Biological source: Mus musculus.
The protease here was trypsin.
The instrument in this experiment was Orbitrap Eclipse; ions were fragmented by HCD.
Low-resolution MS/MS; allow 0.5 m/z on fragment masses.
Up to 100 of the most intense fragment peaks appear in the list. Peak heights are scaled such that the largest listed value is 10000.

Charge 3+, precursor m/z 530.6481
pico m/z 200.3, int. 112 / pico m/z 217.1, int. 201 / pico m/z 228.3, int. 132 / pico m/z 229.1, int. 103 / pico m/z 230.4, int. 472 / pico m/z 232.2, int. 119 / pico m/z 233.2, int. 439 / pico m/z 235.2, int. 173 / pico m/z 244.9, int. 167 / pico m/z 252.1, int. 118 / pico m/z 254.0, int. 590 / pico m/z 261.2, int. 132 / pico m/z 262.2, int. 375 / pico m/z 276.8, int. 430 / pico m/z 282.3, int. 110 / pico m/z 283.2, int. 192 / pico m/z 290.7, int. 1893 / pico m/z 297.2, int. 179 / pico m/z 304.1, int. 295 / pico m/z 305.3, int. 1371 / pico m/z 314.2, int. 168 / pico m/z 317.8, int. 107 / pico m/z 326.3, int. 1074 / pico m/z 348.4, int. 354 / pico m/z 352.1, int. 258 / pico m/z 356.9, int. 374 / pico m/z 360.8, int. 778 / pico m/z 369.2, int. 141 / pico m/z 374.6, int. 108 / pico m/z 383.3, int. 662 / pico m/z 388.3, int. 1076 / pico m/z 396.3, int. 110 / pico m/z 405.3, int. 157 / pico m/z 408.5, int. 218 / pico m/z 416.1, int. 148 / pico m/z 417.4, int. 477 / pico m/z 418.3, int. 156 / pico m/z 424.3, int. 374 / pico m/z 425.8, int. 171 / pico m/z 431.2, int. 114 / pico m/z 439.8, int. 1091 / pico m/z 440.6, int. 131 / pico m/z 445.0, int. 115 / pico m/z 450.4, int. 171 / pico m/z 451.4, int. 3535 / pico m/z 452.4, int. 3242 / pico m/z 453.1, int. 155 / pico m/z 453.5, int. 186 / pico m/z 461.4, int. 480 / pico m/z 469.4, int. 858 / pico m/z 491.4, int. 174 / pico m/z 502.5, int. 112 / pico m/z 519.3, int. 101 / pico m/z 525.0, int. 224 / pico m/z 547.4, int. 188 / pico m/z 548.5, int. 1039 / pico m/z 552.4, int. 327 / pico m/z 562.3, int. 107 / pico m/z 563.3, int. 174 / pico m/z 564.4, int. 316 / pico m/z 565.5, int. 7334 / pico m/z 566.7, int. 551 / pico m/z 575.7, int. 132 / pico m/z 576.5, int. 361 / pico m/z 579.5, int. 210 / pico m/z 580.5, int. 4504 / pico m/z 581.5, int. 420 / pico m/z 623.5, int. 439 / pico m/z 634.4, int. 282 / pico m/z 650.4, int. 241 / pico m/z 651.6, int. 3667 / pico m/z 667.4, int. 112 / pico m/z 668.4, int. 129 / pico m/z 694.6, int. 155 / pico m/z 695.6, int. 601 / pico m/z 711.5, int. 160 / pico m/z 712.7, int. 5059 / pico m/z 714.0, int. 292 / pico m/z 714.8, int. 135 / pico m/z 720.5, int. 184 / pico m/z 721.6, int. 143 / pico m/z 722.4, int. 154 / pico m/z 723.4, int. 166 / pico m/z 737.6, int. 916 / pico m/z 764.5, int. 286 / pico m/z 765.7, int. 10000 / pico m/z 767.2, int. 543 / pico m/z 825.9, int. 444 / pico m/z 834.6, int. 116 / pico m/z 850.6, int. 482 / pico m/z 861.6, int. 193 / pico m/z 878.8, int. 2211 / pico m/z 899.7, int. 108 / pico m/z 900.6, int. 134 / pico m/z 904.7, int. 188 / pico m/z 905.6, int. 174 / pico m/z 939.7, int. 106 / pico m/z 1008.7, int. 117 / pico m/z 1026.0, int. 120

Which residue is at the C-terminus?
K (lysine).

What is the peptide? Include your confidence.
[TMTpro]-FQANIFNK[TMTpro], 0.99

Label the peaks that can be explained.
mz,ion
290.7,b2²⁺
326.3,b3²⁺
356.9,y3²⁺
439.8,b5²⁺
451.4,y1
548.5,y2-NH3
552.4,a2
565.5,y2
580.5,b2
581.5,b2 13C
623.5,a3
634.4,b3-NH3
651.6,b3
695.6,y3-NH3
712.7,y3
737.6,a4
765.7,b4
825.9,y4
878.8,b5

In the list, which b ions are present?
b2, b3, b4 and b5.

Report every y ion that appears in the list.
y1, y2, y3 and y4.

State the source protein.
Myosin phosphatase Rho-interacting protein (Mprip, P97434), residues 12 to 19; the same sequence is also encoded elsewhere (other genes: 1).

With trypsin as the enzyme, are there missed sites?
None.